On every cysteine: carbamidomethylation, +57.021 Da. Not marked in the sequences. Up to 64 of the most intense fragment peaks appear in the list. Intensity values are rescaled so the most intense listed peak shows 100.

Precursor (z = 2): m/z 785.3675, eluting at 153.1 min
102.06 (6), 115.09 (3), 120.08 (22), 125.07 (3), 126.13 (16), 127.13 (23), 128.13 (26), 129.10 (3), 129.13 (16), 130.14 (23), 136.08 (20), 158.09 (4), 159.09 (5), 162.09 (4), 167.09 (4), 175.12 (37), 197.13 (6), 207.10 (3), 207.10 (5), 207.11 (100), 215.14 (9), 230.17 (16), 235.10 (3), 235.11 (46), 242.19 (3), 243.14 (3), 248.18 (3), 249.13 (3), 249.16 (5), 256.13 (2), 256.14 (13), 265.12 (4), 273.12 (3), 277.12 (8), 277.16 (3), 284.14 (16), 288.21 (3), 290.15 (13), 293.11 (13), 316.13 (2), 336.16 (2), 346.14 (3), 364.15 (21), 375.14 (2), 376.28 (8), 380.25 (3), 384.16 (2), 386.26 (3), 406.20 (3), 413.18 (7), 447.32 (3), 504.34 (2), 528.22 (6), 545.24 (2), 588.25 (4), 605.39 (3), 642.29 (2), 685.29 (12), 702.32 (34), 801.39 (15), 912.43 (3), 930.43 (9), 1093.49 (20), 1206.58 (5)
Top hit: SFQ[+0.9840]IYEVPWEDR
Chance of being right: 0.99
Formula: C73H100N16O23
Bonds covered: 8 of 11
Source protein: Cystatin-SA (CST2, P09228)
Species: Homo sapiens
Neutral mass: 1568.720 Da
Assignments:
* 175.12 = y1
* 290.15 = y2
* 702.32 = y5
* 801.39 = y6
* 930.43 = y7
* 1093.49 = y8
* 1206.58 = y9
* 235.11 = b2
* 364.15 = b3
* 158.09 = y1-NH3
* 273.12 = y2-NH3
* 685.29 = y5-NH3
* 912.43 = y7-H2O
* 346.14 = b3-H2O
* 207.11 = a2
* 336.16 = a3
* 197.13 = internal VP
* 215.14 = internal Q[+0.9840]I-CO
* 243.14 = internal Q[+0.9840]I
* 249.13 = internal FQ[+0.9840]-CO
* 249.16 = internal IY-CO
* 256.14 = internal PW-CO
* 265.12 = internal YE-CO
* 277.12 = internal FQ[+0.9840]
* 277.16 = internal IY
* 284.14 = internal PW
* 293.11 = internal YE
* 316.13 = internal WE
* 413.18 = internal PWE
* 102.06 = Imm-E
* 120.08 = Imm-F
* 136.08 = Imm-Y
* 159.09 = Imm-W

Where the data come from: The analysed material came from Homo sapiens. Sample conditions: material: induced sputum supernatant. Fragmentation method: HCD.